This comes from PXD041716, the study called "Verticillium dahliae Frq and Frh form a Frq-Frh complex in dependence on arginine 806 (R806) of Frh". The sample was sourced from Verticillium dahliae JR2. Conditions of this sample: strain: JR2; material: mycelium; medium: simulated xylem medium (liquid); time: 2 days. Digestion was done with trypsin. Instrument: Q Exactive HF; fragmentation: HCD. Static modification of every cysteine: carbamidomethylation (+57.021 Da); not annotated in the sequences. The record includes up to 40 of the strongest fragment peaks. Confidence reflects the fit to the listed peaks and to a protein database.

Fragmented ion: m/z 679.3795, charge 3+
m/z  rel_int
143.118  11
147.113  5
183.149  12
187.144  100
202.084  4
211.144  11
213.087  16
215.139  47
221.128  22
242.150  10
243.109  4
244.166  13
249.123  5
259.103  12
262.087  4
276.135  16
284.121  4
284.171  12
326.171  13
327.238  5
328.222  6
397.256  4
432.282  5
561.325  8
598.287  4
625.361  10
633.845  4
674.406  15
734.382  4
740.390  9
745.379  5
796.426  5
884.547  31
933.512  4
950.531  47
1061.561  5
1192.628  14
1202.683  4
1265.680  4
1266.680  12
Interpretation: TLLAGIFQNQPLDEVLHK 0.99
Formula: C93H150N24O27
Monoisotopic mass: 2035.1102 Da
Explained intensity: 63%
Backbone bonds with an ion: 10 of 17
Observed mass: 2035.117 Da
Fragment annotation: 147.113 (y1) | 183.149 (internal-PL-CO) | 187.144 (a2) | 211.144 (internal-PL) | 215.139 (b2) | 242.150 (internal-LAG) | 243.109 (internal-QN) | 276.135 (internal-FQ) | 284.171 (y2) | 326.171 (internal-PLD) | 328.222 (b3) | 397.256 (y3) | 625.361 (y5) | 734.382 (y12++) | 740.390 (y6) | 933.512 (y8-NH3) | 950.531 (y8) | 1061.561 (y9-NH3) | 1192.628 (y10)